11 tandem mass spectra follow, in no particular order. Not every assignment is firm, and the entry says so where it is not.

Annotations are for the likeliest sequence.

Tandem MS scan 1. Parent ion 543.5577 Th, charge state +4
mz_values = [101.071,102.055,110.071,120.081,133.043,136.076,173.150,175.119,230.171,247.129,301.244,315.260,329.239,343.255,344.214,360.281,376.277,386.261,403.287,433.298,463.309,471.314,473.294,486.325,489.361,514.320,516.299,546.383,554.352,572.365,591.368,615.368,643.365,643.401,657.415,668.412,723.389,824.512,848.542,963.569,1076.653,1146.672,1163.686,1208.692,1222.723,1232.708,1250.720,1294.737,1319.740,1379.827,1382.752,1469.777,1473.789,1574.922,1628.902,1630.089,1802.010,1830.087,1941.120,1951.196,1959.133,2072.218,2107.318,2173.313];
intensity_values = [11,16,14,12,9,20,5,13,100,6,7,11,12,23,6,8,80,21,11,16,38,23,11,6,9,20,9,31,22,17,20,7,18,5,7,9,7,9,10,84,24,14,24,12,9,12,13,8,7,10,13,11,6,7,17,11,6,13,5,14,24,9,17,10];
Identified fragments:
| m/z | ion |
|---|---|
| 101.071 | immonium Q |
| 120.081 | immonium F |
| 133.043 | immonium C(cam) |
| 230.171 | cleaved tag |
| 344.214 | b1 |
| 376.277 | y1 |
| 489.361 | y2 |
| 546.383 | y3 |
| 657.415 | y4-NH3 |
| 848.542 | b3 |
| 963.569 | b4 |
| 1076.653 | b5 |
| 1163.686 | b6 |
| 1222.723 | a7 |
| 1232.708 | b7-H2O |
| 1250.720 | b7 |
Possible identities:
1) [TMT6plex]-NFK[TMT6plex]DISSC[Carbamidomethyl]SQGIK[TMT6plex] | confident
Mods: a TMT 6/10/11-plex tag on the N-terminus, a TMT 6/10/11-plex tag on K3, carbamidomethylation on C8 and a TMT 6/10/11-plex tag on K13
Chemical formula: C86[13C]12H162N21[15N]3O28S
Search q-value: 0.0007
Source protein: TBC1 domain family member 4 (TBC1D4, O60343)

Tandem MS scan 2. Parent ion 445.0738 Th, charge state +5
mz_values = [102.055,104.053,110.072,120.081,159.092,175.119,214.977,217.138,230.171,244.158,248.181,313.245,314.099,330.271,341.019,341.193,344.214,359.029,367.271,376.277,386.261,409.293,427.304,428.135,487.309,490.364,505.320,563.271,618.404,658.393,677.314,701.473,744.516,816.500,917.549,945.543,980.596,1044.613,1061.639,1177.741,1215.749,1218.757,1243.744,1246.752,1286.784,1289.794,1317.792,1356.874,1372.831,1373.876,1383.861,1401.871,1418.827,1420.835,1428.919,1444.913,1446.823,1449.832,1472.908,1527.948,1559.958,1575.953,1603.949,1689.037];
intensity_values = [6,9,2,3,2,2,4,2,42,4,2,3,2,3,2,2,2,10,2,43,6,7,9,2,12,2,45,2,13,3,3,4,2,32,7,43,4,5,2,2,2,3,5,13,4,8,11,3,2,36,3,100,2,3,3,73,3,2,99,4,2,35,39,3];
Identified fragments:
| m/z | ion |
|---|---|
| 102.055 | immonium E |
| 104.053 | immonium M |
| 230.171 | cleaved tag |
| 244.158 | y2-H2O(2+) |
| 344.214 | b1 |
| 376.277 | y1 |
| 487.309 | y2-H2O |
| 505.320 | y2 |
| 618.404 | y3 |
| 701.473 | b2 |
| 816.500 | b3 |
| 917.549 | a4 |
| 945.543 | b4 |
| 1044.613 | b5 |
| 1177.741 | y6 |
| 1373.876 | a6 |
| 1383.861 | b6-H2O |
| 1401.871 | b6 |
| 1444.913 | a7 |
| 1472.908 | b7 |
| 1575.953 | a8 |
| 1603.949 | b8 |
Possible identities:
1) [TMT6plex]-NK[TMT6plex]DEVK[TMT6plex]AMIEK[TMT6plex] | confident
Mods: a TMT 6/10/11-plex tag on the N-terminus, a TMT 6/10/11-plex tag on K2, a TMT 6/10/11-plex tag on K6 and a TMT 6/10/11-plex tag on K11
Chemical formula: C87[13C]16H177N19[15N]4O27S
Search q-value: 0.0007
Source protein: Poly [ADP-ribose] polymerase 1 (PARP1, P09874)

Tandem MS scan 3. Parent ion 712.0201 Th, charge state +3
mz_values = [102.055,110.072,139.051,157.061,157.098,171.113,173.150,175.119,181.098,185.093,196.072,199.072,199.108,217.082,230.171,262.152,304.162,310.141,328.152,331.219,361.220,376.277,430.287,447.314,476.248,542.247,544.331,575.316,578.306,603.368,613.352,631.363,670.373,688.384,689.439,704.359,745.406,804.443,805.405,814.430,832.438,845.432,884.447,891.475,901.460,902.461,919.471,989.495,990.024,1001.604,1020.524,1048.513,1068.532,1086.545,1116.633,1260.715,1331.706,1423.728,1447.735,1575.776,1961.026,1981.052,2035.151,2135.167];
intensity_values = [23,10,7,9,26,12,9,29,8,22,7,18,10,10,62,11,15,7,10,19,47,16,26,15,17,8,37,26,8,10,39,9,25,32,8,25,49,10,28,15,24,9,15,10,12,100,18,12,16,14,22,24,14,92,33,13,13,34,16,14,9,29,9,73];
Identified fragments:
| m/z | ion |
|---|---|
| 102.055 | immonium E |
| 157.098 | internal PS-CO |
| 171.113 | internal PT-CO |
| 175.119 | y1 |
| 181.098 | internal PT-H2O |
| 185.093 | internal PS |
| 199.072 | internal SE-H2O |
| 199.108 | internal PT |
| 217.082 | internal SE |
| 230.171 | cleaved tag |
| 262.152 | y2 |
| 310.141 | internal PTE-H2O |
| 328.152 | internal PTE |
| 331.219 | b1 |
| 361.220 | y3 |
| 430.287 | b2 |
| 476.248 | y4 |
| 542.247 | internal PTEVD |
| 544.331 | b3 |
| 575.316 | y5 |
| 603.368 | a4 |
| 613.352 | b4-H2O |
| 631.363 | b4 |
| 670.373 | b5-H2O |
| 688.384 | b5 |
| 704.359 | y6 |
| 745.406 | b6 |
| 804.443 | a7 |
| 805.405 | y7 |
| 814.430 | b7-H2O |
| 832.438 | b7 |
| 884.447 | y8-H2O |
| 891.475 | a8 |
| 901.460 | b8-H2O |
| 902.461 | y8 |
| 919.471 | b8 |
| 989.495 | y9 |
| 1020.524 | a9 |
| 1048.513 | b9 |
| 1068.532 | y10-H2O |
| 1086.545 | y10 |
Possible identities:
1) [TMT6plex]-TVNSGGSSEPSPTEVDVSR | confident
Mods: a TMT 6/10/11-plex tag on the N-terminus
Chemical formula: C84[13C]4H145N24[15N]O36
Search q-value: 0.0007
Source protein: F-box only protein 38 (FBXO38, Q6PIJ6)

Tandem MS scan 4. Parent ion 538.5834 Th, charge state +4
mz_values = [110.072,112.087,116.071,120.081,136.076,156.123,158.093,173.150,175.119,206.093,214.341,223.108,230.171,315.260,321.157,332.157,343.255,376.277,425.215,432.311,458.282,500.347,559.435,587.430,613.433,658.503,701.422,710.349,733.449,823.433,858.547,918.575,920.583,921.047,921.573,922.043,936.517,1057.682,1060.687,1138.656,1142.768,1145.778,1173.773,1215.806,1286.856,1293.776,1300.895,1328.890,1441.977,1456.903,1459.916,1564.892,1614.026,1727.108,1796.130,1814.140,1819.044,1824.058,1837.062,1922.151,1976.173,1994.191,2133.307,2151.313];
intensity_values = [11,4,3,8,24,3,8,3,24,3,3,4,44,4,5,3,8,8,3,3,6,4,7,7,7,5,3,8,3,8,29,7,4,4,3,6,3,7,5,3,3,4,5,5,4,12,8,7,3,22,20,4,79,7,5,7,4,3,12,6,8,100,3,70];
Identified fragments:
| m/z | ion |
|---|---|
| 112.087 | immonium R-NH3 |
| 136.076 | immonium Y |
| 158.093 | y1-NH3 |
| 175.119 | y1 |
| 230.171 | cleaved tag |
| 321.157 | y2-NH3 |
| 425.215 | y3 |
| 559.435 | a1 |
| 587.430 | b1 |
| 658.503 | a2 |
| 710.349 | y6 |
| 823.433 | y7 |
| 858.547 | b4 |
| 936.517 | y8 |
| 1215.806 | b5 |
| 1293.776 | y9 |
| 1300.895 | a6 |
| 1328.890 | b6 |
| 1441.977 | b7 |
| 1564.892 | y12 |
| 1614.026 | b9 |
| 1727.108 | b10 |
| 1796.130 | b11-H2O |
| 1814.140 | b11 |
| 2151.313 | precursor |
Possible identities:
1) [TMT6plex]-K[TMT6plex]VGDK[TMT6plex]ILGDLSYR | confident
Mods: a TMT 6/10/11-plex tag on the N-terminus, a TMT 6/10/11-plex tag on K1 and a TMT 6/10/11-plex tag on K5
Chemical formula: C89[13C]12H170N21[15N]3O26
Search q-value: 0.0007
Source protein: Mediator of RNA polymerase II transcription subunit 17 (MED17, Q9NVC6)

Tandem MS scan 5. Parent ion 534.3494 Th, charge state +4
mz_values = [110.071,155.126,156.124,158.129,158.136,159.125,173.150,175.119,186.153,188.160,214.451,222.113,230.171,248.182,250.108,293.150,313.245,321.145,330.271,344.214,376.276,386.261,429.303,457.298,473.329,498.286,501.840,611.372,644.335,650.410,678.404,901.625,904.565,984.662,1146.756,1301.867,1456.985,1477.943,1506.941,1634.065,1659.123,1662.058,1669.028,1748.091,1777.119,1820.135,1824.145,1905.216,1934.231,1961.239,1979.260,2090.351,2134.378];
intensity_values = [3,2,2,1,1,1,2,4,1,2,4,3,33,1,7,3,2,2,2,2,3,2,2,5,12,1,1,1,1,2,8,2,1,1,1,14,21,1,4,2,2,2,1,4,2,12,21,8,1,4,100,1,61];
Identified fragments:
| m/z | ion |
|---|---|
| 230.171 | cleaved tag |
| 376.276 | y1 |
| 473.329 | y2 |
| 1634.065 | a9 |
| 1662.058 | b9 |
| 2134.378 | precursor |
Possible identities:
1) [TMT6plex]-VK[TMT6plex]PSSK[TMT6plex]FSLPK[TMT6plex] | possible

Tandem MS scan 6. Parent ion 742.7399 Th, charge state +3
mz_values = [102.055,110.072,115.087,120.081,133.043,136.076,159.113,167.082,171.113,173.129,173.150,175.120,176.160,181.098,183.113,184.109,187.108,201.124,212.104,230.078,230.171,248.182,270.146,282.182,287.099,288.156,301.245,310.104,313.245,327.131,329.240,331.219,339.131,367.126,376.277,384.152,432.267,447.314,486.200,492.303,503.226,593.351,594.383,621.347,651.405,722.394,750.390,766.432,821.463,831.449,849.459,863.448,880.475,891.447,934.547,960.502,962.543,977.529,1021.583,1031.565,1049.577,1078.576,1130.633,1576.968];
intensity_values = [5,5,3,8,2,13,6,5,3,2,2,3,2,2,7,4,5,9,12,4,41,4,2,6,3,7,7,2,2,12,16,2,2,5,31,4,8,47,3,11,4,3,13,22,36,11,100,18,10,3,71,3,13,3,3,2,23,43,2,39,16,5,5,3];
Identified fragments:
| m/z | ion |
|---|---|
| 102.055 | immonium E |
| 120.081 | immonium F |
| 136.076 | immonium Y |
| 159.113 | internal SV-CO |
| 173.129 | internal LS-CO |
| 183.113 | internal LS-H2O |
| 184.109 | internal PN-CO |
| 187.108 | internal SV |
| 201.124 | internal LS |
| 212.104 | internal PN |
| 230.078 | internal ND |
| 230.171 | cleaved tag |
| 270.146 | internal SVT-H2O |
| 287.099 | internal NDG |
| 288.156 | internal SVT |
| 301.245 | a1 |
| 327.131 | internal PND |
| 329.240 | b1 |
| 376.277 | y1 |
| 384.152 | internal PNDG |
| 447.314 | y2 |
| 492.303 | b2 |
| 593.351 | a3 |
| 594.383 | y3 |
| 621.347 | b3 |
| 651.405 | y4 |
| 722.394 | a4 |
| 750.390 | b4 |
| 766.432 | y5 |
| 821.463 | a5 |
| 831.449 | b5-H2O |
| 849.459 | b5 |
| 863.448 | y6-NH3 |
| 880.475 | y6 |
| 934.547 | a6 |
| 960.502 | y7-NH3 |
| 962.543 | b6 |
| 977.529 | y7 |
| 1021.583 | a7 |
| 1031.565 | b7-H2O |
| 1049.577 | b7 |
| 1078.576 | y8 |
| 1130.633 | b8-H2O |
Possible identities:
1) [TMT6plex]-VYEEVLSVTPNDGFAK[TMT6plex] | confident
Mods: a TMT 6/10/11-plex tag on the N-terminus and a TMT 6/10/11-plex tag on K16
Chemical formula: C96[13C]8H162N20[15N]2O31
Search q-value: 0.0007
Source protein: Aspartyl/asparaginyl beta-hydroxylase (ASPH, Q12797)

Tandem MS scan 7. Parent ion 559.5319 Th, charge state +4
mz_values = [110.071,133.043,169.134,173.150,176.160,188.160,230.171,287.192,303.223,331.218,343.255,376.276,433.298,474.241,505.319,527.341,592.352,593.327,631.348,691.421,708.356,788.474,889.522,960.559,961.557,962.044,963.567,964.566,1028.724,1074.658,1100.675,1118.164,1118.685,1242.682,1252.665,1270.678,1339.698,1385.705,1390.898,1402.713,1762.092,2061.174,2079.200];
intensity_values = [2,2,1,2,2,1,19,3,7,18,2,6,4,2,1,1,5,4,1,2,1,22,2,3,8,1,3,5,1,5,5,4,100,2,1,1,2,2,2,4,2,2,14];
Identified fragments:
| m/z | ion |
|---|---|
| 110.071 | immonium H |
| 133.043 | immonium C(cam) |
| 230.171 | cleaved tag |
| 343.255 | b1 |
| 376.276 | y1 |
| 433.298 | y2 |
| 593.327 | y3 |
| 708.356 | y4 |
| 1242.682 | a9 |
| 1252.665 | b9-H2O |
| 1270.678 | b9 |
Possible identities:
1) [TMT6plex]-IHTGERPYSC[Carbamidomethyl]PDC[Carbamidomethyl]GK[TMT6plex] | probable
Mods: a TMT 6/10/11-plex tag on the N-terminus, carbamidomethylation on C10, carbamidomethylation on C13 and a TMT 6/10/11-plex tag on K15
Chemical formula: C89[13C]8H153N25[15N]2O29S2
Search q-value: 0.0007
Source protein: Zinc finger protein 574 (ZNF574, Q6ZN55)

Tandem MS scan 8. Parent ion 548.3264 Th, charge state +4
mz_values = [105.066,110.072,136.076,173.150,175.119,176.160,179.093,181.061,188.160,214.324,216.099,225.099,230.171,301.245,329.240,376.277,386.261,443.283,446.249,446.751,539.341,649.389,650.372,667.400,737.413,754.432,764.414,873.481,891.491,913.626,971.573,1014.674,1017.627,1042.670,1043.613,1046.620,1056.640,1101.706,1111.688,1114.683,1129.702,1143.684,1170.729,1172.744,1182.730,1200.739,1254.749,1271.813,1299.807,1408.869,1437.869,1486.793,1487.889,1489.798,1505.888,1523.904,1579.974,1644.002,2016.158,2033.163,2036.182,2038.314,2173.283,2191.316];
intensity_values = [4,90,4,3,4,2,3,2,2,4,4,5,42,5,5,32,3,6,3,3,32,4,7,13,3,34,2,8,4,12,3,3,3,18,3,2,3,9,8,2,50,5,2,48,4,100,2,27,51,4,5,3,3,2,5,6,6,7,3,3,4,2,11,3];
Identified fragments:
| m/z | ion |
|---|---|
| 110.072 | immonium H |
| 136.076 | immonium Y |
| 216.099 | internal SQ |
| 225.099 | internal HS |
| 230.171 | cleaved tag |
| 301.245 | a1 |
| 329.240 | b1 |
| 376.277 | y1 |
| 386.261 | b2 |
| 443.283 | b3 |
| 446.249 | y5(2+) |
| 539.341 | y2 |
| 649.389 | y3-H2O |
| 650.372 | y3-NH3 |
| 667.400 | y3 |
| 754.432 | y4 |
| 873.481 | y5-H2O |
| 891.491 | y5 |
| 913.626 | b5 |
| 1014.674 | a6 |
| 1042.670 | b6 |
| 1101.706 | a7 |
| 1111.688 | b7-H2O |
| 1129.702 | b7 |
| 1172.744 | a8 |
| 1182.730 | b8-H2O |
| 1200.739 | b8 |
| 1271.813 | a9 |
| 1299.807 | b9 |
| 1505.888 | b11-H2O |
| 1523.904 | b11 |
Possible identities:
1) [TMT6plex]-VGGLK[TMT6plex]ESAVHSQYK[TMT6plex] | confident
Mods: a TMT 6/10/11-plex tag on the N-terminus, a TMT 6/10/11-plex tag on K5 and a TMT 6/10/11-plex tag on K14
Chemical formula: C90[13C]12H167N22[15N]3O27
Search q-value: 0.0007
Source protein: Ribonucleases P/MRP protein subunit POP1 (POP1, Q99575)

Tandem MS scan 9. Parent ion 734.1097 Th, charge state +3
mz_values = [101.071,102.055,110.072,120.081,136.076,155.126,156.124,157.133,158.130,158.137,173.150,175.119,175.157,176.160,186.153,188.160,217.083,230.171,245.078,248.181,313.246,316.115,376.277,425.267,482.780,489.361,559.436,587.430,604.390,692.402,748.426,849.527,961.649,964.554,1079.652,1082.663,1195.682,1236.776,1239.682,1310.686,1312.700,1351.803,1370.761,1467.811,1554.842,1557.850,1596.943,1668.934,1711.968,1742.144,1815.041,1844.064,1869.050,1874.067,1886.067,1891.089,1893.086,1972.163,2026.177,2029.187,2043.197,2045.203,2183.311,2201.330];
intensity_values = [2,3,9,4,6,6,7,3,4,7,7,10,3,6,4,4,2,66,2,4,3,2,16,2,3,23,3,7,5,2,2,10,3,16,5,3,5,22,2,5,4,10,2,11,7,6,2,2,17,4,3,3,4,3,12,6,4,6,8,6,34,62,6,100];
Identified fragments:
| m/z | ion |
|---|---|
| 101.071 | immonium Q |
| 120.081 | immonium F |
| 230.171 | cleaved tag |
| 376.277 | y1 |
| 425.267 | b3(2+) |
| 482.780 | b4(2+) |
| 489.361 | y2 |
| 559.436 | a1 |
| 587.430 | b1 |
| 604.390 | y3 |
| 748.426 | internal DFQK[TMT6plex] |
| 849.527 | b3 |
| 961.649 | y4 |
| 964.554 | b4 |
| 1236.776 | y6 |
| 1239.682 | b6 |
| 1351.803 | y7 |
| 1596.943 | b7 |
| 1711.968 | b8 |
Possible identities:
1) [TMT6plex]-K[TMT6plex]FDDFQK[TMT6plex]DLK[TMT6plex] | confident
Mods: a TMT 6/10/11-plex tag on the N-terminus, a TMT 6/10/11-plex tag on K1, a TMT 6/10/11-plex tag on K7 and a TMT 6/10/11-plex tag on K10
Chemical formula: C91[13C]16H170N18[15N]4O26
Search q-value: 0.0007
Source protein: Spectrin alpha chain, non-erythrocytic 1 (SPTAN1, Q13813)

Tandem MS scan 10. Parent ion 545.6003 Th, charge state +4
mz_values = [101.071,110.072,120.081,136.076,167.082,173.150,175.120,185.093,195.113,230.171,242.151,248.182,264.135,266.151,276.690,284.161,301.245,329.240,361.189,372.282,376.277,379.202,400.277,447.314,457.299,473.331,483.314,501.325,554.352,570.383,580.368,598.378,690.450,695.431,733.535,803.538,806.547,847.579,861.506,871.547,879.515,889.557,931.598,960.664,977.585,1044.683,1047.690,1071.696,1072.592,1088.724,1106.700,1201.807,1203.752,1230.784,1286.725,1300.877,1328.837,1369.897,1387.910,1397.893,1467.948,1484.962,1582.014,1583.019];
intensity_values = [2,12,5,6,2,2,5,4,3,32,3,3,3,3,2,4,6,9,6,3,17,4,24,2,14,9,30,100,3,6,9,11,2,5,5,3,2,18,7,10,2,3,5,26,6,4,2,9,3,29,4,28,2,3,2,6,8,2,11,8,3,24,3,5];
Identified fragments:
| m/z | ion |
|---|---|
| 101.071 | immonium Q |
| 167.082 | internal PS-H2O |
| 185.093 | internal PS |
| 195.113 | internal PP |
| 230.171 | cleaved tag |
| 242.151 | internal LQ |
| 266.151 | internal PSV-H2O |
| 284.161 | internal PSV |
| 301.245 | a1 |
| 329.240 | b1 |
| 372.282 | a2 |
| 376.277 | y1 |
| 400.277 | b2 |
| 473.331 | a3 |
| 483.314 | b3-H2O |
| 501.325 | b3 |
| 570.383 | a4 |
| 580.368 | b4-H2O |
| 598.378 | b4 |
| 695.431 | b5 |
| 733.535 | y2 |
| 847.579 | y3 |
| 861.506 | b7-H2O |
| 879.515 | b7 |
| 960.664 | y4 |
| 1071.696 | y5-NH3 |
| 1088.724 | y5 |
| 1201.807 | y6 |
| 1300.877 | y7 |
| 1369.897 | y8-H2O |
| 1387.910 | y8 |
| 1467.948 | y9-NH3 |
| 1484.962 | y9 |
| 1582.014 | y10 |
| 1583.019 | y10+i |
Possible identities:
1) [TMT6plex]-VATPPPSVLQLNK[TMT6plex]K[TMT6plex] | confident
Mods: a TMT 6/10/11-plex tag on the N-terminus, a TMT 6/10/11-plex tag on K13 and a TMT 6/10/11-plex tag on K14
Chemical formula: C92[13C]12H178N21[15N]3O25
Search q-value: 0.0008
Source protein: Tensin-3 (TNS3, Q68CZ2)

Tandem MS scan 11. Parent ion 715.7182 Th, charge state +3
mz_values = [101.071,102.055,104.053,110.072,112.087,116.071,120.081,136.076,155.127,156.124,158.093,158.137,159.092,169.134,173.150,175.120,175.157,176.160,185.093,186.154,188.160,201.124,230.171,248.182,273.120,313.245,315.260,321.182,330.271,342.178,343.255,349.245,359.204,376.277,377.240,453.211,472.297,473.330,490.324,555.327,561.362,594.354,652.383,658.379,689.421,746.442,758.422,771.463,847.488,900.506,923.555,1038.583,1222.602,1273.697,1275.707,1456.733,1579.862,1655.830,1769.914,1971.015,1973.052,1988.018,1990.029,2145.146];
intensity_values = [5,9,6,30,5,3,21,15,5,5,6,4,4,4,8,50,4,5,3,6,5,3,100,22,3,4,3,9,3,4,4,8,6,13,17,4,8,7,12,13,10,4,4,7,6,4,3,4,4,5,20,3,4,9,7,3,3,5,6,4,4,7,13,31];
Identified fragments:
| m/z | ion |
|---|---|
| 101.071 | immonium Q |
| 102.055 | immonium E |
| 104.053 | immonium M |
| 112.087 | immonium R-NH3 |
| 120.081 | immonium F |
| 136.076 | immonium Y |
| 158.093 | y1-NH3 |
| 175.120 | y1 |
| 230.171 | cleaved tag |
| 273.120 | y2-NH3 |
| 349.245 | a1 |
| 377.240 | b1 |
| 453.211 | y3 |
| 490.324 | b2 |
| 561.362 | b3 |
| 689.421 | b4 |
| 746.442 | b5 |
| 847.488 | b6 |
| 923.555 | y5 |
| 1038.583 | y6 |
| 1222.602 | b9 |
| 1456.733 | y10 |
| 1579.862 | b10 |
| 1655.830 | y12 |
| 2145.146 | precursor |
Possible identities:
1) [TMT6plex]-FLAQGTMEDK[TMT6plex]IYDR | confident
Mods: a TMT 6/10/11-plex tag on the N-terminus and a TMT 6/10/11-plex tag on K10
Chemical formula: C90[13C]8H155N21[15N]2O28S
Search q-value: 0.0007
Source protein: Transcriptional regulator ATRX (ATRX, P46100)

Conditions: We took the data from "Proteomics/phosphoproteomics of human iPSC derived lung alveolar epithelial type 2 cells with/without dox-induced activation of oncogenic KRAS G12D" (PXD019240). Taxon: Homo sapiens. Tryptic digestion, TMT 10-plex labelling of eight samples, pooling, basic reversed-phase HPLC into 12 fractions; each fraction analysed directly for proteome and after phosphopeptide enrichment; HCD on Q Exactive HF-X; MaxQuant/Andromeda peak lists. The proteins underwent trypsin digestion. For these measurements the instrument was Q Exactive HF-X. Processing: isotope clusters collapsed and converted to charge 1; other peaks left as measured.